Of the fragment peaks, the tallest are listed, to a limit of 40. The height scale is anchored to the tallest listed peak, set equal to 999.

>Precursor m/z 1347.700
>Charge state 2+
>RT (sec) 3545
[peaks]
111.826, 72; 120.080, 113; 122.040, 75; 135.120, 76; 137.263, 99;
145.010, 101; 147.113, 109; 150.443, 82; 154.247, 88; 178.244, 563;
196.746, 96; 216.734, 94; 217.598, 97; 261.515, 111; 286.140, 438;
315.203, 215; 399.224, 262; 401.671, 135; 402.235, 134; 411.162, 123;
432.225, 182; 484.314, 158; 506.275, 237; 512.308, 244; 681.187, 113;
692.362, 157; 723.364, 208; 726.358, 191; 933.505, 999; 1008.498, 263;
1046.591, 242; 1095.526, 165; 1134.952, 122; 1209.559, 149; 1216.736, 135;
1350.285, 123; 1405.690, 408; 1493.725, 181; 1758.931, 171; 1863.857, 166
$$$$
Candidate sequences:
  FVQGIYDLGLADDLQIPITGYSPAK - 90%
Formula: C125H192N28O38 | Calculated monoisotopic mass: 2693.3952 Da | Explained intensity: 40% | Cleavages seen: 8 of 24 | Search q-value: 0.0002 | Order not fixed by the main ion series: F1-G4, I5-L8, G9-Q15, P17-I18, T19-Y21, P23-A24
What each peak is:
ion	m/z
y_9	933.505
int(DLG)	286.140
int(DLGL)	399.224
y_10	1046.591
y_3	315.203
y_7	723.364
b_4	432.225
y_17	1758.931
y_4	402.235
immonium F	120.080
y_1	147.113

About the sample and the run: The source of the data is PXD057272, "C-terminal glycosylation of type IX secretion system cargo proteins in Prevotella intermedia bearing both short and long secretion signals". Organism of origin: Prevotella intermedia ATCC 25611 = DSM 20706. Sample conditions: strain: ATCC 25611; medium: brain-heart infusion and tryptic soy broth with hemin, vitamin K and cysteine; time: 24 h growth. Protease used: trypsin. The instrument used was Orbitrap Fusion Lumos.